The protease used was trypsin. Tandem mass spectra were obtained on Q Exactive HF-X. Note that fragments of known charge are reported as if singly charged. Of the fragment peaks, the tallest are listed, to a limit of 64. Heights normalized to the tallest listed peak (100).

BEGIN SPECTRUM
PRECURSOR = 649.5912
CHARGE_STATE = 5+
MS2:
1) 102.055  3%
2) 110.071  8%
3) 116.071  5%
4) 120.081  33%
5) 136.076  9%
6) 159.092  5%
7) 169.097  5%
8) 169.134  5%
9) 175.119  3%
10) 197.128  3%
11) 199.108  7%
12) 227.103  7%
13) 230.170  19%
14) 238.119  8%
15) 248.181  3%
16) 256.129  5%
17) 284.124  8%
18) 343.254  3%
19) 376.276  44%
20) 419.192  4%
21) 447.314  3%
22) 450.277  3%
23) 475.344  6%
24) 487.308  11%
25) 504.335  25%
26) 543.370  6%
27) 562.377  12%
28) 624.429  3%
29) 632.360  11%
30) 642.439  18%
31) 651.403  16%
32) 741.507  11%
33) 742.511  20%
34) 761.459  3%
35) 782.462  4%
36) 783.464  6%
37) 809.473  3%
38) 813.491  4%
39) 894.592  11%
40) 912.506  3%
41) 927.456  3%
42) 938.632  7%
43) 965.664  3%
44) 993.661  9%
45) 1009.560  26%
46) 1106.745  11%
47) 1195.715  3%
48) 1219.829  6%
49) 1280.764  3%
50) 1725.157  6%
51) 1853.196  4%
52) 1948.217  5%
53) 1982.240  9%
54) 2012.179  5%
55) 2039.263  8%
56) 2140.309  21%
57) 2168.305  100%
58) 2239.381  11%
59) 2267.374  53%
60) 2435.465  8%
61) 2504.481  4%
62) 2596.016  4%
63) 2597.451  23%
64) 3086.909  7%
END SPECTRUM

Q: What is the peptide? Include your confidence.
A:
#1 [TMT6plex]-GK[TMT6plex]LHVLLFK[TMT6plex]EEGEVPASAFQK[TMT6plex], probability 99%

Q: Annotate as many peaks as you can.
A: y_1 = 376.28, y_2 = 504.34, y_3 = 651.40, y_5 = 809.47, b_4 = 894.59, b_5 = 993.66, b_6 = 1106.75, b_7 = 1219.83, b_10 = 1853.20, b_11 = 1982.24, b_12 = 2039.26, b_13 = 2168.31, b_14 = 2267.37, b_16 = 2435.47, y_2-NH3 = 487.31, b_17-H2O = 2504.48, a_5 = 965.66, a_13 = 2140.31, a_14 = 2239.38, internal PA = 169.10, internal VP-CO = 169.13, internal VP = 197.13, internal PAS-H2O = 238.12, internal PAS = 256.13, immonium E = 102.06, immonium H = 110.07, immonium F = 120.08, tag ion = 230.17

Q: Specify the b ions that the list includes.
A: b4, b5, b6, b7, b10, b11, b12, b13, b14 and b16.

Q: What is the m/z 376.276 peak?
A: m/z 376.276 represents y_1, namely the last residue (K), charge 1+.

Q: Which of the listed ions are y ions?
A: y1, y2, y3 and y5.

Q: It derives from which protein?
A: Caveolae-associated protein 3 (CAVIN3, Q969G5), residues 120 to 140.